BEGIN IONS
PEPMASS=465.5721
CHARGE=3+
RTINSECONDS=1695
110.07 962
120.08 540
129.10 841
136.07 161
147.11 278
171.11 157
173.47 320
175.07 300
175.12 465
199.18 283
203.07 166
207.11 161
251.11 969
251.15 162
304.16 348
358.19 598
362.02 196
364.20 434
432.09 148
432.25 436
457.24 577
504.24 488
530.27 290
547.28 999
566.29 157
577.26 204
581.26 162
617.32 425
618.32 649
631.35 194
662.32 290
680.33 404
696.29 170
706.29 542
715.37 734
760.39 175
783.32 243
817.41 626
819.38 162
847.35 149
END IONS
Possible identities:
1. [Acetyl]-AHLTTNPADKER [0.99]
Calculated monoisotopic mass: 1393.6950 Da
Bond coverage: 9 of 11
Precursor neutral mass: 1393.694 Da
Order not fixed by the main ion series: A1-H2
Interpreted peaks: imm. H (110.07), y1 (175.12), b2 (251.11), int. HL (251.15), y2 (304.16), y6++ (358.19), b3 (364.20), y3 (432.25), y4 (547.28), b5 (566.29), y5 (618.32), b6-H2O (662.32), b6 (680.33), y6 (715.37)

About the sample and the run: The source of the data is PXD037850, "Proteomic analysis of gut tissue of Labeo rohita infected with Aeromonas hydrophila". The specimen is from Labeo rohita. The sample: material: intestine tissue; treatment: vehicle (PBS injection); time: 48 hours post infection. For digestion, trypsin was used. Fragmentation by HCD; spectra measured on Orbitrap Fusion.